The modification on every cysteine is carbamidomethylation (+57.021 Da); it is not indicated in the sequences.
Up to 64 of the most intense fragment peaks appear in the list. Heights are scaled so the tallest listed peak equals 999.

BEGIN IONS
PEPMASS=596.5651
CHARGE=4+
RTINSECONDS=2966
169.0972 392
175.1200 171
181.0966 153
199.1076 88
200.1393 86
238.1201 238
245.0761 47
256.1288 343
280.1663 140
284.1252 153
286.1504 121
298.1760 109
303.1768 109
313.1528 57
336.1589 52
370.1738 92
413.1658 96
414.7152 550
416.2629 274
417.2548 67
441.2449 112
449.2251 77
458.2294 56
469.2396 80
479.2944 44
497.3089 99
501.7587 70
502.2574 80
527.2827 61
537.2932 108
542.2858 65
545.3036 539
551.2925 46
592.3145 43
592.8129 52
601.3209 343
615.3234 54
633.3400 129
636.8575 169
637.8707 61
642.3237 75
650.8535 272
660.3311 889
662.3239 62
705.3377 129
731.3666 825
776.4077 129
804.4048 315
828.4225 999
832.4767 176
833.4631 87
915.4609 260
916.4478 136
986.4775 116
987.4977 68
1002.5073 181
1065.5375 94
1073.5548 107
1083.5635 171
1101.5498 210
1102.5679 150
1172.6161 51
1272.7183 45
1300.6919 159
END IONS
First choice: KAPTVPTHPSQGVPASPADEIQR
Confidence: confident
Other contenders: none found
Modifications: none
Elemental formula: C103H167N31O34
Monoisotopic mass: 2382.2292 Da
Explained intensity: 77%
Cleavages seen: 14 of 22
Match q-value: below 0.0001
Neutral mass: 2382.231 Da
Order taken from the database: K1-A2, P3-V5, P6-H8, P9-G12
Annotation:
int(AP) 169.0972
y1 175.1200
int(PT-H2O) 181.0966
int(PT) 199.1076
b2 200.1393
int(PAS-H2O) 238.1201
int(DE) 245.0761
int(PAS) 256.1288
b3-NH3 280.1663
int(PAD) 284.1252
y2-NH3 286.1504
int(PTV) 298.1760
y2 303.1768
int(PSQ) 313.1528
int(PSQG) 370.1738
int(PADE) 413.1658
y7²⁺ 414.7152
y3 416.2629
y8-H2O²⁺ 449.2251
y8²⁺ 458.2294
int(PSQGV) 469.2396
b5-H2O 479.2944
b5 497.3089
y10²⁺ 542.2858
y4 545.3036
precursor-NH3⁴⁺ 592.3145
b12-NH3²⁺ 592.8129
b12²⁺ 601.3209
int(PTVPTH) 633.3400
y5-H2O 642.3237
b13²⁺ 650.8535
y5 660.3311
y6 731.3666
y7 828.4225
b8 832.4767
y8 915.4609
y9 986.4775
y10-H2O 1065.5375
y10 1083.5635
b13 1300.6919

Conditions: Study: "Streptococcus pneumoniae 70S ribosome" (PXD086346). This one is from Streptococcus pneumoniae TIGR4. Sample conditions: strain: TIGR4; material: purified 70S ribosome; genotype: wild type; extract: in-gel trypsin digest, three gel slices. The peptides result from digestion with trypsin. The peptides were measured on Q Exactive HF.